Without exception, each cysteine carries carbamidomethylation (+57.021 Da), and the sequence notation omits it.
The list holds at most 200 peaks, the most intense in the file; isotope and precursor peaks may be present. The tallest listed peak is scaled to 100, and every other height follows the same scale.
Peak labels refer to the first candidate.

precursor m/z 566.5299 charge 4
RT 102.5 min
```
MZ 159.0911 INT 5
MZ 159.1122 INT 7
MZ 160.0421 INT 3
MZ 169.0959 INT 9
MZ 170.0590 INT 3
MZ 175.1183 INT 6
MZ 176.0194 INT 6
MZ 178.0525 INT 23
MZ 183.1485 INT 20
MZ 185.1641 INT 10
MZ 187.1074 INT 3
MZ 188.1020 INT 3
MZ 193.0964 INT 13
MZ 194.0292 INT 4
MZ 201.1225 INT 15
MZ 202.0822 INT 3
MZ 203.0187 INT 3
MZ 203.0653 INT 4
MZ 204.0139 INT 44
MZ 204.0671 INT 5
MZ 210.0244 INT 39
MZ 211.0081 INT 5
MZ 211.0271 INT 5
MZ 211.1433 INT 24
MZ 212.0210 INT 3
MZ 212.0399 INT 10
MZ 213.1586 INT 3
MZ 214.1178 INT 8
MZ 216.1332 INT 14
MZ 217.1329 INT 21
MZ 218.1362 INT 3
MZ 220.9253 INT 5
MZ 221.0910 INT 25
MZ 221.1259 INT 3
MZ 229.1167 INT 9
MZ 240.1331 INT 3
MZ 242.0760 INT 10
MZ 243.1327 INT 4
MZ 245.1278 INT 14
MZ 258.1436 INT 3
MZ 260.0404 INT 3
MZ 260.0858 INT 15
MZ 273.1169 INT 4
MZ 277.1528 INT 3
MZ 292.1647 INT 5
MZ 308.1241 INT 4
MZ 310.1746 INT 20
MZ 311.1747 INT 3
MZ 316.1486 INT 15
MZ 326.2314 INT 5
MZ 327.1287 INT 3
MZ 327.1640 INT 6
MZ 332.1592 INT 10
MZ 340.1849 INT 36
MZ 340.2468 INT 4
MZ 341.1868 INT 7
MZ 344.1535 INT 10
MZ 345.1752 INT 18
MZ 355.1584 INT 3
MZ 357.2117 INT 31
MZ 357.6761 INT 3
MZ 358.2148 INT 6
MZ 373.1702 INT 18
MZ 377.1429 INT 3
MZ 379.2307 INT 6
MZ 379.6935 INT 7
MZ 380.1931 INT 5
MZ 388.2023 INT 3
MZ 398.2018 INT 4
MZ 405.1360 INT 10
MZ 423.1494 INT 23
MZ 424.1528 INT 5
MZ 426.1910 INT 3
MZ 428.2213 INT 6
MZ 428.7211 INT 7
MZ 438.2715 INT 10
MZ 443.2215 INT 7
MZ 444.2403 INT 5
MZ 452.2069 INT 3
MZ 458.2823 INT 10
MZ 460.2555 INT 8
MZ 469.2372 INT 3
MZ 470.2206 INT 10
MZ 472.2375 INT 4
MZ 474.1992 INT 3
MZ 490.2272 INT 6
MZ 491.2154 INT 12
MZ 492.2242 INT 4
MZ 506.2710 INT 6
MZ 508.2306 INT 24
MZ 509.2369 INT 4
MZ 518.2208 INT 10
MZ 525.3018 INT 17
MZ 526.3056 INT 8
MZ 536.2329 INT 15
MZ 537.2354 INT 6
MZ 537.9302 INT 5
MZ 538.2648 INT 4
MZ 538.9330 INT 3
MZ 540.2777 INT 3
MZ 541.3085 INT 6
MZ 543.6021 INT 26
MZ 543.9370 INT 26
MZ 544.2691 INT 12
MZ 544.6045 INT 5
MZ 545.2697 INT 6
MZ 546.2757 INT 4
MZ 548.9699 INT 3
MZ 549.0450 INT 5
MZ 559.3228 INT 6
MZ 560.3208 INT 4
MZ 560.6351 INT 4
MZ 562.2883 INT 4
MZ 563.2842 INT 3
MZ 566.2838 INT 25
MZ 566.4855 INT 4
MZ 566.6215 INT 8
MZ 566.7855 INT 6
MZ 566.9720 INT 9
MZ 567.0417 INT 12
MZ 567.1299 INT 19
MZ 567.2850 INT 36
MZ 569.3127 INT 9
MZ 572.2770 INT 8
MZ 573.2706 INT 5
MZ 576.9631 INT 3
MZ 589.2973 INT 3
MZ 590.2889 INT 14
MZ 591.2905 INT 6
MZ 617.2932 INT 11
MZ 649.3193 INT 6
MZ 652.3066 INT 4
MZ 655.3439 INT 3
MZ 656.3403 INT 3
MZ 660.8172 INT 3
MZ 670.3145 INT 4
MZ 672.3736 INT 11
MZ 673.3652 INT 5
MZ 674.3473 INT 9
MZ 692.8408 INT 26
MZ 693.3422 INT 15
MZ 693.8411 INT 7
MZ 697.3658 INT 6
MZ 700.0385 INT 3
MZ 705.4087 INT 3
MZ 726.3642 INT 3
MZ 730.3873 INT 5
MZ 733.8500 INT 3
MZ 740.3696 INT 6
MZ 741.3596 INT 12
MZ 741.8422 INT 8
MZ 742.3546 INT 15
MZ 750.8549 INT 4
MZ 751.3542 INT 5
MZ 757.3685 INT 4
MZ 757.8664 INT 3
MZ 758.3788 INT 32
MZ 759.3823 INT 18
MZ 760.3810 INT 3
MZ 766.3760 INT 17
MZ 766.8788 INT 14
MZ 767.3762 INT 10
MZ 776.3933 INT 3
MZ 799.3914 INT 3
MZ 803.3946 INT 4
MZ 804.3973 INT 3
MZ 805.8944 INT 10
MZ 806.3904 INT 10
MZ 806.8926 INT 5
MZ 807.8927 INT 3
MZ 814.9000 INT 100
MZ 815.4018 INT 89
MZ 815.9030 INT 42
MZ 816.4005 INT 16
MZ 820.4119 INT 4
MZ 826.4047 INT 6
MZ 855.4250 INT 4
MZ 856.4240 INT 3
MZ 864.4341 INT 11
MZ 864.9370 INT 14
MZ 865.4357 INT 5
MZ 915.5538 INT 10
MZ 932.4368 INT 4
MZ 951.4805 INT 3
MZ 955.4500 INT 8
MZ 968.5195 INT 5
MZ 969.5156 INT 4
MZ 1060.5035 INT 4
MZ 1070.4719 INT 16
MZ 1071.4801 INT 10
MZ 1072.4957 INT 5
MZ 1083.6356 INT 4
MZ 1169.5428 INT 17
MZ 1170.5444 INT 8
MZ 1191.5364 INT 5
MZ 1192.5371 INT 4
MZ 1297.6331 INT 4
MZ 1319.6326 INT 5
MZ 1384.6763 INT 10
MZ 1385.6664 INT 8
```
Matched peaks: y13 2+ = 814.9000; y13 2+ isotope = 815.4018; y13 2+ 2nd isotope = 815.9030; y11 2+ = 692.8408; y13 3+ = 543.6021; y13 3+ isotope = 543.9370; b2 = 221.0910; b4 = 423.1494; y2 = 310.1746; GSDI internal = 373.1702; y12 2+ = 766.3760; y9 = 1169.5428; y8 = 1070.4719; y13 2+ 3rd isotope = 816.4005; GSD internal = 260.0858; b5 = 536.2329; y11 2+ isotope = 693.3422; SDI internal = 316.1486; y12 2+ isotope = 766.8788; y14 2+ isotope = 864.9370; a2 = 193.0964; y13 3+ 2nd isotope = 544.2691; b6-H2O = 617.2932; y14 2+ = 864.4341; b4-H2O = 405.1360; y13-H2O 2+ = 805.8944; PFS internal = 332.1592; y12 2+ 2nd isotope = 767.3762; y13-H2O 2+ isotope = 806.3904; y11 = 1384.6763; y3 = 438.2715; b5-H2O = 518.2208; GSD-H2O internal = 242.0760; y8 isotope = 1071.4801; y4 = 569.3127; PFSKVD internal = 674.3473; y9 isotope = 1170.5444; y7 = 955.4500; PFSK internal = 460.2555; y11 2+ 2nd isotope = 693.8411; y6 = 826.4047; PFSKV internal = 559.3228; b5 isotope = 537.2354; y5 = 697.3658; y10 2+ = 649.3193; y13-H2O 2+ 2nd isotope = 806.8926; y14 2+ 2nd isotope = 865.4357; b4 isotope = 424.1528; y13 3+ 3rd isotope = 544.6045; y2-H2O = 292.1647; y12-H2O 2+ = 757.3685; y10 = 1297.6331; PFSKV internal isotope = 560.3208; b3 = 308.1241; KVDE internal = 472.2375; y14-H2O 2+ = 855.4250; y2 isotope = 311.1747; QMK internal = 388.2023; y12-H2O 2+ isotope = 757.8664
Peptide call: YGSDIVPFSKVDEEQMKYK
Posterior probability: 0.99
PTMs: none
Formula: C102H155N23O33S
Monoisotopic mass: 2262.0878 Da
Matched intensity: 43%
From protein: X-ray repair cross-complementing protein 5 (XRCC5, P13010)
Residues: 316-334
Organism: Homo sapiens
Observed mass: 2262.090 Da

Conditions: The study covers Homo sapiens and Mus musculus. Enzymatic digestion was performed using trypsin. Spectra were acquired on Q Exactive.